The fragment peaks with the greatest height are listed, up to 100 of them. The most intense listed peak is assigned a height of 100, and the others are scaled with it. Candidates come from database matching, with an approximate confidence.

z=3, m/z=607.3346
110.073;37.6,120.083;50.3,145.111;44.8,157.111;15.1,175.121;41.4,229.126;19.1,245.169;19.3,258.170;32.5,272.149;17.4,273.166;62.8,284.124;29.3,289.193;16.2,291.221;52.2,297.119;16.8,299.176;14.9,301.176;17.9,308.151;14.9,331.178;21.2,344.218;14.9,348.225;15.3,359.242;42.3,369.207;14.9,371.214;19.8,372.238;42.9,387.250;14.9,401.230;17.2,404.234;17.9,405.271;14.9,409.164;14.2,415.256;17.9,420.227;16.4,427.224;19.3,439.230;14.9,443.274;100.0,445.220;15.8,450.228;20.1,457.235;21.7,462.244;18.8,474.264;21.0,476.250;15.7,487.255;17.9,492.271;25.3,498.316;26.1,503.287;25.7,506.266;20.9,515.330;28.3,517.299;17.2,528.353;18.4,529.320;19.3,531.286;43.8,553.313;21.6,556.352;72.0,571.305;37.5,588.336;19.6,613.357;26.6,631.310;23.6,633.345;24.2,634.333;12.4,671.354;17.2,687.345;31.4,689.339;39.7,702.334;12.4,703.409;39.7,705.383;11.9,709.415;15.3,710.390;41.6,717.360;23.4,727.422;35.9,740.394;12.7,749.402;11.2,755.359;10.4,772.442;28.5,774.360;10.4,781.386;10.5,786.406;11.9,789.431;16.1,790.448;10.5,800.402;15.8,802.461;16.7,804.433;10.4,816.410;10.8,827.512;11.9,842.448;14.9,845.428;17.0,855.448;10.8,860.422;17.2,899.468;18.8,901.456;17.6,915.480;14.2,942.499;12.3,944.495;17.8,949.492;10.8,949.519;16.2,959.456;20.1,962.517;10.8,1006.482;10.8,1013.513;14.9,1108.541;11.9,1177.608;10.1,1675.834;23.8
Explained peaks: 175.121 = y1 +R | 258.170 = y4(2+) +AIR | 727.422 = y6 +PD | 273.166 = b1 +(itraq4)-Q | 372.238 = b2 +V | 443.274 = b3 +A | 556.352 = b4 +L | 790.448 = b6 +FS | 498.316 = y4-NH3 | 709.415 = y6-H2O | 710.390 = y6-NH3 | 942.499 = y8-NH3 | 1013.513 = y9-NH3 | 772.442 = b6-H2O | 245.169 = a1 | 284.124 = internal PDA | 120.083 = imm. F
Best match: (itraq4)-QVALFSATMPDAIRR (0.99)
Modifications: an iTRAQ 4-plex tag on the N-terminus; Chemical formula: C77[13C]3H134N23[15N]O22S; Error: -4.2 ppm; From protein: ATP-dependent RNA helicase DeaD (deaD, A0A2W1K6B6); Neutral mass: 1818.982 Da; Stretches of unproven order: F5-S6, A7-M9, P10-D11, A12-R14

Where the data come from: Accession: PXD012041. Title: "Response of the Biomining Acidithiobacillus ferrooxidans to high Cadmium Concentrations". This one is from Acidithiobacillus ferrooxidans ATCC 53993. Conditions of this sample: strain: ATCC 53993; material: cells; itraq mix: control (114), adapted to 100 mM CdSO4 (115), 60 min shock in 75 mM CdSO4 (116). For digestion, trypsin was used. MS instrument: TripleTOF 5600.